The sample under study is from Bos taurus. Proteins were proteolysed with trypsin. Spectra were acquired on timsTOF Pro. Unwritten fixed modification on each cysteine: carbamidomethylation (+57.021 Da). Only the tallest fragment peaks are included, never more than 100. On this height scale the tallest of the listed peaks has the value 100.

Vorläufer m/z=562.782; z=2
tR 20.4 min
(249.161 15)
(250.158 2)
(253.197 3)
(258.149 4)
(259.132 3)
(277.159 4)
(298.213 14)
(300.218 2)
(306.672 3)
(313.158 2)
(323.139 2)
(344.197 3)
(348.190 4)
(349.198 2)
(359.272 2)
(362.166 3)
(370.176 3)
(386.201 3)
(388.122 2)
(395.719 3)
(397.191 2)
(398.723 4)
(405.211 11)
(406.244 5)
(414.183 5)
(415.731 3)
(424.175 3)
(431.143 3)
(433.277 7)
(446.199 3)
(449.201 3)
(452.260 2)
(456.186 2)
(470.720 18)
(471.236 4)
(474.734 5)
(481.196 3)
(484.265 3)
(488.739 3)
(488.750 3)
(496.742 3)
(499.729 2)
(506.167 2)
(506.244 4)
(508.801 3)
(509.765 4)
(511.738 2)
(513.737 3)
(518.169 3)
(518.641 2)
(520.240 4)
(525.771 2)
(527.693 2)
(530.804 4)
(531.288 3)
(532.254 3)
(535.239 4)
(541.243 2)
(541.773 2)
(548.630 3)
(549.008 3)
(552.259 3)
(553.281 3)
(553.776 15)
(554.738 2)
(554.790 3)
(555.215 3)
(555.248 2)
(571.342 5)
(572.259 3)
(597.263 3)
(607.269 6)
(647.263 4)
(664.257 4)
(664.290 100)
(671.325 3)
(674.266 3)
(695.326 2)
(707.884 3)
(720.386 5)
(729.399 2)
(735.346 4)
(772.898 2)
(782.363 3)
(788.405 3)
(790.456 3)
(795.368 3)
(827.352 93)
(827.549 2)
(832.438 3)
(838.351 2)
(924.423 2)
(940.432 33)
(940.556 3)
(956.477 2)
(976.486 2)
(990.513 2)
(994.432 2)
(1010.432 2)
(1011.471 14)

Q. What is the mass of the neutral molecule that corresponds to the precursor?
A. It comes to 1123.549 Da, via (m/z − 1.00728) × 2.

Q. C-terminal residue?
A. It is lysine (K).

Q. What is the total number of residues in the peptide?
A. Peptide length = 11 residues.

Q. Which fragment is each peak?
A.
348.190: y3
405.211: y4
520.240: y5
607.269: y6
664.290: y7
827.352: y8
414.183: y8²⁺
940.432: y9
470.720: y9²⁺
1011.471: y10
506.244: y10²⁺
298.213: b3
647.263: y7-NH3
994.432: y10-NH3
553.776: precursor-H2O²⁺

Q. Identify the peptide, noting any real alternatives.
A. IALYGSN(deam)GNSK
Est. probability: 99%

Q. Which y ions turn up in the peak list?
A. y3, y4, y5, y6, y7, y8, y9 and y10.

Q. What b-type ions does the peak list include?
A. b3.

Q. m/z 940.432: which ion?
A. Assignment for m/z 940.432: y9, i.e. the last 9 residues (LYGSNGNSK), charge 1+.